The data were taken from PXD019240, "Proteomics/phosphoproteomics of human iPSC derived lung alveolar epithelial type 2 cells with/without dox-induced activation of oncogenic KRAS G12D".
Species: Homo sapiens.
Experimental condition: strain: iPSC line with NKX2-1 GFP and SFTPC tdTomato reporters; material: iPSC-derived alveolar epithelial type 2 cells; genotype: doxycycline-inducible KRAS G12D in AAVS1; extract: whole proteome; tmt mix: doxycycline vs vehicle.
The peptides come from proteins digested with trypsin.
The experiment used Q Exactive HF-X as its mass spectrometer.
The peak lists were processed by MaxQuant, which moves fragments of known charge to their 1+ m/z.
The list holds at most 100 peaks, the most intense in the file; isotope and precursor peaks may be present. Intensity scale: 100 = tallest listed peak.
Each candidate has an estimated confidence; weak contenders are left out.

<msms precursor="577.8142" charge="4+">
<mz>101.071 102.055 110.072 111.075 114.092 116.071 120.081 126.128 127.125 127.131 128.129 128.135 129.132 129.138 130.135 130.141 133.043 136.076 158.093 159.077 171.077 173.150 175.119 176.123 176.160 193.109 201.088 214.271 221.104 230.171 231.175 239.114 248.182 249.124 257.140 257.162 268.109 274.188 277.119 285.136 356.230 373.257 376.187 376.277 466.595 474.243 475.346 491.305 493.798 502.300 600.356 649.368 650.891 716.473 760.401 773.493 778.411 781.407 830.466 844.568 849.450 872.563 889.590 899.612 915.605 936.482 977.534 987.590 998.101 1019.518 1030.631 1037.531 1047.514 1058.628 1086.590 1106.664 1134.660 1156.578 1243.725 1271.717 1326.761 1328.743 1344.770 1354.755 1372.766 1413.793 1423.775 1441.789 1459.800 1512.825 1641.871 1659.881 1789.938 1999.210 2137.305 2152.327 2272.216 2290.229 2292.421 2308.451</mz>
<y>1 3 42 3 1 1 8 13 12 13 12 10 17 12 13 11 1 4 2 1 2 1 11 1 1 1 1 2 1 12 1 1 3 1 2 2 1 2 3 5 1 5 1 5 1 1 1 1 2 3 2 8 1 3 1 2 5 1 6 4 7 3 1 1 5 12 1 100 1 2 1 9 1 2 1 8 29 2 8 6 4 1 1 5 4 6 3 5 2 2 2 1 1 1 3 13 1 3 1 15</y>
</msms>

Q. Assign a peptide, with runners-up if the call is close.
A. {"[+229.1629]-K[+229.1629]EGVDFHTSAEFEVVR": "near certain"}

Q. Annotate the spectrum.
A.
ion	m/z
y(1)	175.119
y(2)	274.188
y(3)	373.257
y(4)	502.300
y(5)	649.368
y(6)	778.411
y(7)	849.450
y(8)	936.482
y(9)	1037.531
b(2)	716.473
b(3)	773.493
b(4)	872.563
b(5)	987.590
b(6)	1134.660
b(7)	1271.717
b(8)	1372.766
b(9)	1459.800
b(11)	1659.881
y(1)-NH3	158.093
y(2)-NH3	257.162
y(3)-NH3	356.230
y(6)-H2O	760.401
y(9)-H2O	1019.518
y(10)-H2O	1156.578
b(8)-H2O	1354.755
b(9)-H2O	1441.789
b(10)-H2O	1512.825
b(11)-H2O	1641.871
a(4)	844.568
a(6)	1106.664
a(7)	1243.725
a(8)	1344.770
internal SA	159.077
internal AE	201.088
internal HT-H2O	221.104
internal HT	239.114
internal EF-CO	249.124
internal FH-CO	257.140
internal EF	277.119
internal FH	285.136
internal FEV	376.187
imm. E	102.055
imm. H	110.072
imm. F	120.081
intact tag	230.171
reporter ion	126.128
reporter ion	127.125
reporter ion	127.131
reporter ion	128.129
reporter ion	128.135
reporter ion	129.132
reporter ion	129.138
reporter ion	130.135
reporter ion	130.141
imm. H isotope	111.075
y(1) isotope	176.123
intact tag isotope	231.175